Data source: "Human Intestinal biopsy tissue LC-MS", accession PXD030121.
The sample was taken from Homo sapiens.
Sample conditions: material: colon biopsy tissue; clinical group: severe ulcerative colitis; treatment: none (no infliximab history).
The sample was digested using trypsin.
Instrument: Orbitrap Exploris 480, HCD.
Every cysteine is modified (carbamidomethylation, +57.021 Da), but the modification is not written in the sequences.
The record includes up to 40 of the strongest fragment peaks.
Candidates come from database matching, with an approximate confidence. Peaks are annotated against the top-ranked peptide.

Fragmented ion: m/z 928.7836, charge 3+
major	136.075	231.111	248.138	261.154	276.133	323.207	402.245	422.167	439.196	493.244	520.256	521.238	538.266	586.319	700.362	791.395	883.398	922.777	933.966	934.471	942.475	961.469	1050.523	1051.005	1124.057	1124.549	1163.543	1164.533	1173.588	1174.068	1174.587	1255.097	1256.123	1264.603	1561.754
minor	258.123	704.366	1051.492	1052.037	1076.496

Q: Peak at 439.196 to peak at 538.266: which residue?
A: gap=99.070; residue=valine (V); residue mass=99.068

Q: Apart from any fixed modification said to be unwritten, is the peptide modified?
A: Yes. What should be reported: deamidation on N16.

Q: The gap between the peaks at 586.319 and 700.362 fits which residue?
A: Difference 114.043, in line with asparagine (N) (residue mass 114.043).

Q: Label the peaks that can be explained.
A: 261.154 y2 +NK, 586.319 y5 +PVE, 700.362 y6 +N, 961.469 y8 +NF, 1076.496 y9 +N[+0.9840], 1163.543 y10 +S, 1264.603 y11 +T, 1561.754 y14 +PSI, 942.475 y17^2 +PPK, 1050.523 y19^2 +SE, 1124.057 y20^2 +F, 1173.588 y21^2 +V, 1255.097 y22^2 +Y, 276.133 b2 +QF, 439.196 b3 +Y, 538.266 b4 +V, 933.966 y17-17^2, 258.123 b2-18, 422.167 b3-17, 520.256 b4-18, 521.238 b4-17, 883.398 b7-18, 248.138 a2, 922.777 precursor-18^3, 323.207 PPK internal, 136.075 imm(Y), 934.471 y17-17^2 isotope, 1124.549 y20^2 isotope

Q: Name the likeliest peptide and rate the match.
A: QFYVFSEPPKPSITSN[+0.9840]NFNPVENK [0.95] / QFYVFSEPPKPSITSNN[+0.9840]FNPVENK [0.05]

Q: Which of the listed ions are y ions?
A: y2, y5, y6, y8, y9, y10, y11, y14, y17, y19, y20, y21 and y22.

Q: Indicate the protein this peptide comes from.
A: Cell adhesion molecule CEACAM7 (CEACAM7, Q14002), residues 138 to 161.

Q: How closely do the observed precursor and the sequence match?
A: The theoretical value, m/z 928.7887, yields a relative error of -5.5 ppm.